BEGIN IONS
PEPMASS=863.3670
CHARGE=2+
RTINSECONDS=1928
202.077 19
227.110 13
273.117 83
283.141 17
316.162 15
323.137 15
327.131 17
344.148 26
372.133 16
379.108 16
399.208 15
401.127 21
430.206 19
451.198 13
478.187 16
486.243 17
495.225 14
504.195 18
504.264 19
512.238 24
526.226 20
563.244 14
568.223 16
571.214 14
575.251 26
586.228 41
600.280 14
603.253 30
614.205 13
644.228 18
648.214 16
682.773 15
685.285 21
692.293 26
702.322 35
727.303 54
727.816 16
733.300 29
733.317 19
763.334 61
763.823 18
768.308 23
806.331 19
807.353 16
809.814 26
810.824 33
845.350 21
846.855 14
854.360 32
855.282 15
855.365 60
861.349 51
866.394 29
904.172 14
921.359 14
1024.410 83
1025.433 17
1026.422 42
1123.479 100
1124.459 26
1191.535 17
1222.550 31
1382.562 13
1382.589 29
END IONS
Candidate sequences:
1. NSAAC[+57.0215]VVYEDMSHSR (99%)
Modified residues: carbamidomethylation on C5; Molecular formula: C69H108N22O26S2; Calculated mass: 1724.7247 Da; Bond coverage: 8 of 14; Protein: T-cell antigen CD7 (CD7, P09564); Protein's organism: Homo sapiens; Neutral mass: 1724.719 Da; Order not fixed by the main ion series: N1-A3, E9-M11, H13-R15
What each peak is: y3 399.208, y4 486.243, y7 861.349, y8 1024.410, y9 1123.479, y10 1222.550, y11 1382.589, y12++ 727.303, b3 273.117, b6 603.253, b7 702.322, b4-NH3 327.131, b6-NH3 586.228, b7-NH3 685.285, precursor-H2O++ 854.360

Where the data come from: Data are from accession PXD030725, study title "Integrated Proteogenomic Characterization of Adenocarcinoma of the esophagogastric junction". Species: Homo sapiens. Sample details: material: esophagogastric junction tissue. The enzyme used for digestion was trypsin. The data come from autoflex.